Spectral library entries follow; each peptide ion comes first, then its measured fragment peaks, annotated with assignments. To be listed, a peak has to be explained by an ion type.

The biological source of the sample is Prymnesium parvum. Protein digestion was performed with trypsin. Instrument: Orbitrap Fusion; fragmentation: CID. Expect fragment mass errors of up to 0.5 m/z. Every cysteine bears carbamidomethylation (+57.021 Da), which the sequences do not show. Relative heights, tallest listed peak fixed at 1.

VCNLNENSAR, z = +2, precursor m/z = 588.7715
175.19=0.043 y1
232.11=0.046 a2
246.18=0.050 y2
260.09=0.364 b2
333.20=0.131 y3
374.11=0.177 b3
447.31=0.217 y4
459.28=0.136 a4 or y8 2+
487.25=0.248 b4
539.25=0.244 y9 2+
576.30=0.175 y5
577.22=0.039 y5 isotope
579.83=0.342 precursor-H2O 2+
601.28=0.047 b5
690.36=0.451 y6
713.33=0.055 b6-NH3
803.47=0.190 y7
900.43=0.042 y8-NH3
917.49=1.000 y8
1002.42=0.036 b9
Estimated probability: 99%

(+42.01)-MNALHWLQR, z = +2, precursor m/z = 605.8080
175.22=0.035 y1
288.12=0.299 b2
303.11=0.103 y2
331.12=0.065 a3
359.08=0.747 b3
370.21=0.110 y5 2+
399.29=0.050 y3-NH3
416.31=0.246 y3
426.84=0.036 y6 2+
472.22=0.168 b4
581.37=0.065 a5
596.73=0.133 precursor-H2O 2+
602.40=0.395 y4
609.33=0.051 b5
739.39=1.000 y5
767.42=0.045 a6
795.37=0.152 b6
852.57=0.221 y6
908.56=0.177 b7
923.51=0.043 y7
1036.55=0.111 b8
Estimated probability: 99%

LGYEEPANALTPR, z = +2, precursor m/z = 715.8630
272.20=0.140 y2
373.28=0.291 y3
445.30=0.093 b4-H2O
486.33=0.086 y4
557.33=0.104 y5
564.26=0.081 a5
574.34=0.092 b5-H2O
592.28=0.336 b5
706.79=0.211 precursor-H2O 2+
742.48=0.064 y7
760.35=0.060 b7
839.51=1.000 y8
840.53=0.063 y8 isotope
928.55=0.050 b9-NH3
945.51=0.085 b9
946.52=0.057 b9 isotope
968.41=0.110 y9
1058.48=0.232 b10
1159.51=0.186 b11
Estimated probability: 99%